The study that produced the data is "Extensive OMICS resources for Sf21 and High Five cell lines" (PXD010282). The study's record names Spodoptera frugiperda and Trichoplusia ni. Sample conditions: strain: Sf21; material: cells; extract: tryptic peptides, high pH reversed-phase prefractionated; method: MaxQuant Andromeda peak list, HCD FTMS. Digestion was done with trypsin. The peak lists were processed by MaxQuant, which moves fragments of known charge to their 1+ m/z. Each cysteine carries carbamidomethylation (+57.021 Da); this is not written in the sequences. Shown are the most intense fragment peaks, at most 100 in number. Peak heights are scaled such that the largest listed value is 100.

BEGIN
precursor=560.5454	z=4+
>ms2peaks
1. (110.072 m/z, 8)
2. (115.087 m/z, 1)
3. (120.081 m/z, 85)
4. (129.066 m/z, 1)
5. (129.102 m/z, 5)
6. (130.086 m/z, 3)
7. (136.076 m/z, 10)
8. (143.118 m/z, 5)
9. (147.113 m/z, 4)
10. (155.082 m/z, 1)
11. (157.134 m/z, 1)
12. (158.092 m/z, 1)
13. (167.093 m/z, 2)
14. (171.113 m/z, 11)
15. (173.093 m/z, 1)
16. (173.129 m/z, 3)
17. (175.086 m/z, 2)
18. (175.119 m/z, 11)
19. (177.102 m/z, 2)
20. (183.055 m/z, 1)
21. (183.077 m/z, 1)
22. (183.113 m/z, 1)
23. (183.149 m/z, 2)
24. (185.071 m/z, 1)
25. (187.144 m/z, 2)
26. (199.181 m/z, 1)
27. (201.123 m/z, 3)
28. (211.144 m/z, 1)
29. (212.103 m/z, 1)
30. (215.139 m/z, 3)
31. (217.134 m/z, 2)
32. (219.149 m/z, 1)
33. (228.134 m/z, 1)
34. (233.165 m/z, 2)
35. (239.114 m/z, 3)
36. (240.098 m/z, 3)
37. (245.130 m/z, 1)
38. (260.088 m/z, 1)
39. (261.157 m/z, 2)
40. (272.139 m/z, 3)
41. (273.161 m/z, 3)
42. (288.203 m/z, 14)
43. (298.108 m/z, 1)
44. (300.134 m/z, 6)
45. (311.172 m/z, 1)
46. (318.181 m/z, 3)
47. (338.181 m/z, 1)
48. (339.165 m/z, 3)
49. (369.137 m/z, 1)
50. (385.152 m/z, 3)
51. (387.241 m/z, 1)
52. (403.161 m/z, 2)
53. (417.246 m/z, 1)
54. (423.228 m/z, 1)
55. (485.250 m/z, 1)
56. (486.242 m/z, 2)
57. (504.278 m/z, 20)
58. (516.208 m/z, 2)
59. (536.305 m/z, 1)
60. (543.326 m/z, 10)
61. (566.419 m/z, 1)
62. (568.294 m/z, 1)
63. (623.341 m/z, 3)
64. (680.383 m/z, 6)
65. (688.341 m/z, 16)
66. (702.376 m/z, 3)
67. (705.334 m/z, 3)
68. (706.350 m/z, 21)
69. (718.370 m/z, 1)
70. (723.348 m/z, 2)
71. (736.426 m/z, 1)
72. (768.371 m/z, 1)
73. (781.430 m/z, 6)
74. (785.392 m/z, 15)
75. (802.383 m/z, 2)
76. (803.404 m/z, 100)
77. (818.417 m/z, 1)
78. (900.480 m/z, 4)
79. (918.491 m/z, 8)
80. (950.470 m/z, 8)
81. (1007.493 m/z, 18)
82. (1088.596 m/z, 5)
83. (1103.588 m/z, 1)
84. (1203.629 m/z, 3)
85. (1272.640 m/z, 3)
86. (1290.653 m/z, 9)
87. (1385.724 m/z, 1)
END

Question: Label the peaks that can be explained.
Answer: 175.119 is y1, 288.203 is y2, 543.326 is y5, 680.383 is y6, 781.430 is y7, 918.491 is y8, 1088.596 is y10, 1203.629 is y11, 1290.653 is y12, 702.376 is y13++, 723.348 is b6, 158.092 is y1-NH3, 900.480 is y8-H2O, 1272.640 is y12-H2O, 1385.724 is y13-H2O, 239.114 is b2-H2O, 240.098 is b2-NH3, 338.181 is b3-H2O, 339.165 is b3-NH3, 485.250 is b4-H2O, 705.334 is b6-H2O, 818.417 is b7-H2O, 260.088 is internal SDG, 110.072 is Imm-H, 120.081 is Imm-F, 136.076 is Imm-Y

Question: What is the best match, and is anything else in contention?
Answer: QQVFYGIISDGIHTHPSALR
How sure: near certain, 99%